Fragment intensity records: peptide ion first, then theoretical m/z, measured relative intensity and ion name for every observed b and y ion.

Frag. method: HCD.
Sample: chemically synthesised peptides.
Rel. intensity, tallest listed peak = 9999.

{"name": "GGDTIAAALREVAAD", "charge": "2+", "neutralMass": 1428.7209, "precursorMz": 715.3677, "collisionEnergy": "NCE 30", "peaks": [[115.050, 222, "b2+"], [134.045, 685, "y1+"], [205.082, 2116, "y2+"], [230.077, 780, "b3+"], [276.119, 882, "y3+"], [331.125, 3794, "b4+"], [375.187, 119, "y4+"], [444.209, 1523, "b5+"], [463.756, 320, "b10++"], [504.230, 100, "y5+"], [515.246, 823, "b6+"], [528.278, 511, "b11++"], [577.812, 556, "b12++"], [586.283, 660, "b7+"], [613.330, 401, "b13++"], [657.320, 424, "b8+"], [660.331, 1594, "y6+"], [770.404, 92, "b9+"], [773.415, 1946, "y7+"], [844.452, 3454, "y8+"], [915.489, 5205, "y9+"], [926.505, 593, "b10+"], [986.527, 9999, "y10+"], [1055.548, 1490, "b11+"], [1099.611, 1405, "y11+"], [1154.616, 2148, "b12+"], [1200.658, 99, "y12+"], [1225.654, 1411, "b13+"], [1296.691, 96, "b14+"]]}

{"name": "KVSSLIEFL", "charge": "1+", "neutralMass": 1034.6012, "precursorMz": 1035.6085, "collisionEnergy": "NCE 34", "peaks": [[132.102, 1011, "y1+"], [228.171, 1108, "b2+"], [279.170, 1745, "y2+"], [315.203, 1539, "b3+"], [402.235, 1543, "b4+"], [408.213, 719, "y3+"], [515.319, 9843, "b5+"], [521.297, 727, "y4+"], [628.403, 9999, "b6+"], [757.445, 7958, "b7+"], [904.514, 5732, "b8+"]]}

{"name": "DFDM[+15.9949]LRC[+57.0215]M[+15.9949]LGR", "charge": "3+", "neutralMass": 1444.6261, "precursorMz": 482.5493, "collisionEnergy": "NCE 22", "peaks": [[175.119, 146, "y1+"], [232.140, 73, "y2+"], [246.634, 16, "y4++"], [263.103, 975, "b2+"], [326.649, 51, "y5++"], [345.224, 43, "y3+"], [378.130, 266, "b3+"], [397.679, 136, "b6++"], [404.699, 1065, "y6++"], [461.241, 1526, "y7++"], [477.694, 34, "b7++"], [492.260, 49, "y4+"], [525.165, 158, "b4+"], [534.759, 1230, "y8++"], [551.212, 42, "b8++"], [592.273, 9999, "y9++"], [638.249, 63, "b5+"], [652.291, 227, "y5+"], [665.807, 213, "y10++"]]}

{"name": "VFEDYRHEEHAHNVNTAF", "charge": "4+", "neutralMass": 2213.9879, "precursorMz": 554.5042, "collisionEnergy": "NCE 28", "peaks": [[166.086, 9999, "y1+"], [237.123, 755, "y2+"], [247.144, 1479, "b2+"], [376.187, 172, "b3+"], [437.214, 94, "y8++"], [448.199, 139, "b10+++"], [491.214, 1053, "b4+"], [517.564, 234, "b12+++"], [538.743, 222, "b8++"], [555.578, 3989, "b13+++"], [588.601, 2378, "b14+++"], [603.265, 203, "b9++"], [626.615, 5473, "b15+++"], [660.298, 1799, "b16+++"], [665.325, 161, "y6+"], [671.794, 245, "b10++"], [683.977, 210, "b17+++"], [707.313, 262, "b11++"], [775.842, 1113, "b12++"], [810.378, 165, "b6+"], [832.864, 2154, "b13++"], [882.398, 1683, "b14++"], [939.419, 1656, "b15++"], [989.943, 315, "b16++"]]}

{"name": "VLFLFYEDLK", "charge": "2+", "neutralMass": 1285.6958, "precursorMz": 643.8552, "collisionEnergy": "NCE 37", "peaks": [[147.113, 1865, "y1+"], [213.160, 9999, "b2+"], [260.197, 4577, "y2+"], [360.228, 2265, "b3+"], [375.224, 3293, "y3+"], [407.703, 44, "y6++"], [473.312, 123, "b4+"], [504.266, 2588, "y4+"], [667.330, 4069, "y5+"], [814.398, 5571, "y6+"], [927.482, 2568, "y7+"], [1074.551, 2428, "y8+"], [1187.635, 323, "y9+"]]}

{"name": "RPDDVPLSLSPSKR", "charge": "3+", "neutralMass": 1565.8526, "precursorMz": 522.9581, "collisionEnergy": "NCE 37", "peaks": [[175.119, 1600, "y1+"], [242.611, 54, "b4++"], [244.153, 1155, "y4++"], [254.161, 285, "b2+"], [287.669, 931, "y5++"], [292.145, 161, "b5++"], [303.214, 161, "y2+"], [340.672, 1157, "b6++"], [344.211, 89, "y6++"], [369.188, 424, "b3+"], [387.727, 228, "y7++"], [390.246, 639, "y3+"], [397.214, 97, "b7++"], [440.730, 255, "b8++"], [444.269, 44, "y8++"], [484.215, 5175, "b4+"], [487.299, 4770, "y4+"], [492.795, 179, "y9++"], [540.788, 39, "b10++"], [574.331, 4506, "y5+"], [583.283, 9999, "b5+"], [680.336, 151, "b6+"], [687.415, 1867, "y6+"], [774.447, 4394, "y7+"], [793.420, 1326, "b7+"], [880.452, 1753, "b8+"], [887.531, 895, "y8+"], [984.584, 381, "y9+"], [993.536, 166, "b9+"], [1080.568, 87, "b10+"]]}

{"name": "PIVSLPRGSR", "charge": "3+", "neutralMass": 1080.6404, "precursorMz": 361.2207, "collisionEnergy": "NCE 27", "peaks": [[175.119, 162, "y1+"], [211.144, 624, "b2+"], [238.140, 9, "y4++"], [262.151, 9, "y2+"], [286.667, 236, "y5++"], [310.213, 46, "b3+"], [319.172, 97, "y3+"], [343.209, 175, "y6++"], [386.725, 1467, "y7++"], [397.245, 41, "b4+"], [436.259, 9999, "y8++"], [492.801, 6000, "y9++"], [510.329, 7, "b5+"], [572.326, 123, "y5+"], [685.410, 24, "y6+"], [772.442, 97, "y7+"], [871.511, 16, "y8+"]]}

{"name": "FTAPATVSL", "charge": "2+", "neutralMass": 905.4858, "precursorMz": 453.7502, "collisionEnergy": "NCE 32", "peaks": [[132.102, 6904, "y1+"], [219.134, 9999, "y2+"], [249.123, 656, "b2+"], [320.160, 321, "b3+"], [417.213, 478, "b4+"], [488.250, 511, "b5+"], [587.340, 300, "y6+"], [589.298, 867, "b6+"], [688.366, 209, "b7+"], [759.425, 512, "y8+"]]}

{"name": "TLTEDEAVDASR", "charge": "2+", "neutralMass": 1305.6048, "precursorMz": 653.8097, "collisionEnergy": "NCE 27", "peaks": [[215.139, 3542, "b2+"], [316.187, 1009, "b3+"], [333.188, 1003, "y3+"], [448.215, 1990, "y4+"], [546.744, 704, "y10++"], [547.283, 965, "y5+"], [618.321, 2469, "y6+"], [747.363, 1589, "y7+"], [862.390, 5278, "y8+"], [991.433, 3327, "y9+"], [1092.480, 9999, "y10+"]]}

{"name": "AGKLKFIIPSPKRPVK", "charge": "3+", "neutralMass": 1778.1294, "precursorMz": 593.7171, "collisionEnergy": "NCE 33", "peaks": [[129.066, 441, "b2+"], [147.113, 3684, "y1+"], [246.181, 511, "y2+"], [257.161, 1127, "b3+"], [362.745, 2365, "y6++"], [370.245, 1777, "b4+"], [379.750, 934, "b7++"], [406.261, 700, "y7++"], [436.292, 562, "b8++"], [454.787, 3437, "y8++"], [498.340, 426, "b5+"], [499.335, 399, "y4+"], [511.329, 742, "y9++"], [627.430, 742, "y5+"], [641.406, 940, "y11++"], [645.408, 844, "b6+"], [705.453, 973, "y12++"], [724.483, 3347, "y6+"], [758.492, 2585, "b7+"], [761.995, 407, "y13++"], [811.515, 1665, "y7+"], [871.576, 1893, "b8+"], [908.568, 9999, "y8+"], [1021.652, 576, "y9+"]]}

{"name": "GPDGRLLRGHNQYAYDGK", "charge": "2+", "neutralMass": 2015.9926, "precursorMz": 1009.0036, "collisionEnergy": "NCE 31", "peaks": [[204.134, 138, "y2+"], [319.161, 144, "y3+"], [483.231, 243, "b5+"], [553.262, 255, "y5+"], [732.876, 215, "b13++"], [768.395, 314, "b14++"], [849.927, 272, "b15++"], [874.453, 5463, "y15++"], [907.440, 9999, "b16++"], [931.966, 301, "y16++"], [935.951, 552, "b17++"], [980.493, 175, "y17++"], [1152.507, 354, "y10+"]]}

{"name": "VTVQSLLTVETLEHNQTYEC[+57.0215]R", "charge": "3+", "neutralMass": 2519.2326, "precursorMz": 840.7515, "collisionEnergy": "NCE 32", "peaks": [[175.119, 3088, "y1+"], [201.123, 9999, "b2+"], [300.192, 557, "b3+"], [335.150, 4614, "y2+"], [428.250, 1268, "b4+"], [464.192, 2093, "y3+"], [554.235, 2134, "y8++"], [627.255, 2181, "y4+"], [675.299, 685, "y10++"], [725.823, 3195, "y11++"], [728.303, 2478, "y5+"], [790.344, 4213, "y12++"], [839.878, 3899, "y13++"], [856.362, 2685, "y6+"], [890.402, 9057, "y14++"], [946.944, 8803, "y15++"], [970.405, 6679, "y7+"], [1003.486, 3974, "y16++"], [1047.002, 7641, "y17++"], [1107.464, 8935, "y8+"], [1111.031, 1731, "y18++"], [1160.566, 1473, "y19++"], [1236.506, 6738, "y9+"], [1349.590, 3227, "y10+"], [1450.638, 3696, "y11+"], [1579.681, 4118, "y12+"], [1678.749, 2071, "y13+"], [1779.797, 2026, "y14+"], [1892.881, 568, "y15+"]]}

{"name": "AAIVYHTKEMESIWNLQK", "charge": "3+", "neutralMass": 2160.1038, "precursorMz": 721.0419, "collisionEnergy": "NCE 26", "peaks": [[143.081, 1736, "b2+"], [147.113, 1976, "y1+"], [256.166, 6367, "b3+"], [275.171, 1312, "y2+"], [355.234, 2282, "b4+"], [388.255, 1004, "y3+"], [401.235, 158, "y6++"], [444.751, 166, "y7++"], [502.298, 2427, "y4+"], [507.274, 1250, "b9++"], [518.297, 481, "b5+"], [572.795, 1230, "b10++"], [574.792, 463, "y9++"], [637.316, 2356, "b11++"], [655.356, 1188, "b6+"], [680.832, 1886, "b12++"], [688.378, 8173, "y5+"], [703.361, 1432, "y11++"], [737.374, 1864, "b13++"], [753.885, 1999, "y12++"], [756.404, 261, "b7+"], [801.462, 2073, "y6+"], [822.414, 6352, "y13++"], [830.414, 604, "b14++"], [884.499, 475, "b8+"], [887.435, 1670, "b15++"], [888.494, 5649, "y7+"], [903.946, 9999, "y14++"], [943.977, 1304, "b16++"], [953.480, 9511, "y15++"], [1008.006, 1063, "b17++"], [1010.022, 4760, "y16++"], [1013.541, 477, "b9+"], [1017.536, 2549, "y8+"], [1045.541, 492, "y17++"], [1144.582, 242, "b10+"], [1148.577, 1036, "y9+"], [1277.620, 763, "y10+"], [1405.714, 205, "y11+"], [1506.762, 166, "y12+"]]}